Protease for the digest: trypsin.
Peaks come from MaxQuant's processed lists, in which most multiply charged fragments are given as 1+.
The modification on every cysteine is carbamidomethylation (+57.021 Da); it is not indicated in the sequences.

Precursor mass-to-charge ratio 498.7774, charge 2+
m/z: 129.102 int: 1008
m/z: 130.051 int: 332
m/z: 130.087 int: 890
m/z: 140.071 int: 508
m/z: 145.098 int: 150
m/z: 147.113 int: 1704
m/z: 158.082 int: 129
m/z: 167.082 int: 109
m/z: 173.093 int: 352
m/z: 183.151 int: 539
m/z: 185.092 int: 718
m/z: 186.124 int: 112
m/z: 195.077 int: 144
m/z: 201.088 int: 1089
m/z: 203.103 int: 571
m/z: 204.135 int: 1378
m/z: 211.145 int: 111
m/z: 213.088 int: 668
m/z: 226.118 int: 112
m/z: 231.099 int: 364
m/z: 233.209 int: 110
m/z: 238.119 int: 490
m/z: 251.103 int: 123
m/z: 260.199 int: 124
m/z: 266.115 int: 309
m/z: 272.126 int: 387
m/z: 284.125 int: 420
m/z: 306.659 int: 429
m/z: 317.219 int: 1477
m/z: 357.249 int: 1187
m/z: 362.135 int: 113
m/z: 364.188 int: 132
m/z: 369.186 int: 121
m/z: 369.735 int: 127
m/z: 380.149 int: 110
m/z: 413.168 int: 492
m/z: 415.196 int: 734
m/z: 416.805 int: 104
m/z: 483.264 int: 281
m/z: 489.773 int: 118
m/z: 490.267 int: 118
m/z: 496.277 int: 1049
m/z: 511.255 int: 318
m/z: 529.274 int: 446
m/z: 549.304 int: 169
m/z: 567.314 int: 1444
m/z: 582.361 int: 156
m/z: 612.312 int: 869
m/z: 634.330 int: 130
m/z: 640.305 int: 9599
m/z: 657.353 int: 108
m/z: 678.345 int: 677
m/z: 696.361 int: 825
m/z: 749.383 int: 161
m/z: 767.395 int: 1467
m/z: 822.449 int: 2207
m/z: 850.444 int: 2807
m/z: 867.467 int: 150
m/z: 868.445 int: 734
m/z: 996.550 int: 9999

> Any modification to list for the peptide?
Yes, this peptide has acetylation on the N-terminus.

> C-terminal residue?
Lysine (K).

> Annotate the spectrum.
147.113,y1 +K
260.199,y2 +L
357.249,y3 +P
582.361,y5 +PQ
369.735,y6++ +R
130.051,b1 +[Acetyl]-S
415.196,b3 +ER
640.305,b5 +PQ
369.186,b6++ +P
850.444,b7 +L
129.102,y1-H2O
130.087,y1-NH3
231.099,a2
612.312,a5
822.449,a7
489.773,prec-H2O++
490.267,prec-NH3++
996.550,prec

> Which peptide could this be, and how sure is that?
[Acetyl]-SERPQPLK, confident

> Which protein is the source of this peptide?
sphinganine-1-phosphate aldolase (SFRICE_005339, A0A2H1VXE7, Spodoptera frugiperda), residues 2 to 9 (shared; other genes: 2).

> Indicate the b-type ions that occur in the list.
b1, b3, b5, b6 and b7.

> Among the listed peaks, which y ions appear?
y1, y2, y3, y5 and y6.